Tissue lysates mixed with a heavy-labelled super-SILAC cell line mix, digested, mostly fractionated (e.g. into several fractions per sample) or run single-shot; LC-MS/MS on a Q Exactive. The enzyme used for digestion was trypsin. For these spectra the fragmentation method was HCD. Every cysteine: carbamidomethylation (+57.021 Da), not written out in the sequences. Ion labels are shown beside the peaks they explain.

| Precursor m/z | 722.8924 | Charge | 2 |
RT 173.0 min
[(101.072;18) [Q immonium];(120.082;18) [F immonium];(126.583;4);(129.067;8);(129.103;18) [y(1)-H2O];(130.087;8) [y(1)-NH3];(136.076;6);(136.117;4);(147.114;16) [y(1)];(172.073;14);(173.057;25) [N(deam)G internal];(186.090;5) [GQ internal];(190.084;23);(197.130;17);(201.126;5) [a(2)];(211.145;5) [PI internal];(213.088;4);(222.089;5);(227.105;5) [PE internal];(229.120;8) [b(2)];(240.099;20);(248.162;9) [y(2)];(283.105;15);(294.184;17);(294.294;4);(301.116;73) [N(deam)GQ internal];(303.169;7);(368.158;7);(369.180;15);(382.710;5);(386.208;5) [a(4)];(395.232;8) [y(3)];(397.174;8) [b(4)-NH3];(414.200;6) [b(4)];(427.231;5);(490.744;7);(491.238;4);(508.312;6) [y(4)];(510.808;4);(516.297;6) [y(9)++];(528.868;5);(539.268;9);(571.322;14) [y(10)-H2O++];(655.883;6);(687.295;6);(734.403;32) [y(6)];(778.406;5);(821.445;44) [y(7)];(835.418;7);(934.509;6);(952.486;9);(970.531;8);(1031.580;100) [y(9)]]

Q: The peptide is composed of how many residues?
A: 13 residues.

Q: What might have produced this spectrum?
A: IN(deam)GQPISPELFTK
Assignment confidence: 99%

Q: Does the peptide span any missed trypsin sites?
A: No, none.